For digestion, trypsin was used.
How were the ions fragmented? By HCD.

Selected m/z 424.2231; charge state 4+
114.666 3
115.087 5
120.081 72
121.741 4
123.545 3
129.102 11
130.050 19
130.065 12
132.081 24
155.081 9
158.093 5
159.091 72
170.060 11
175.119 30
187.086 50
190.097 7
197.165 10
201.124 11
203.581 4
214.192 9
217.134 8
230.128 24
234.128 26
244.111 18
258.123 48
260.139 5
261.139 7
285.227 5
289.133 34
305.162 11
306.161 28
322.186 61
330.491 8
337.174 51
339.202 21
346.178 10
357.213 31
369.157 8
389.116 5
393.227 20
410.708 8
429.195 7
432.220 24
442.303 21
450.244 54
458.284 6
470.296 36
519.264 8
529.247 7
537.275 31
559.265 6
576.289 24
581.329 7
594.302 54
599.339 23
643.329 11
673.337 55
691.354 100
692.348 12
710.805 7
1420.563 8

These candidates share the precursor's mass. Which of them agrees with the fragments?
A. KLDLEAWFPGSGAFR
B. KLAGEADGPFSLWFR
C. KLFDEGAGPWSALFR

Answer: A
For the b and y ions, the match counts are 11 for A, 3 for B and 2 for C.

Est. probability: 0.99
Ion assignments: 175.119 is y1, 322.186 is y2, 393.227 is y3, 450.244 is y4, 537.275 is y5, 594.302 is y6, 691.354 is y7, 346.178 is y7 2+, 357.213 is b3, 470.296 is b4, 599.339 is b5, 158.093 is y1-NH3, 305.162 is y2-NH3, 519.264 is y5-H2O, 260.139 is y5-H2O 2+, 576.289 is y6-H2O, 673.337 is y7-H2O, 337.174 is y7-H2O 2+, 410.708 is y8-H2O 2+, 339.202 is b3-H2O, 581.329 is b5-H2O, 214.192 is a2, 442.303 is a4, 155.081 is internal PG, 230.128 is internal AW-CO, 258.123 is internal AW, 429.195 is internal DLEA, 120.081 is Imm-F, 159.091 is Imm-W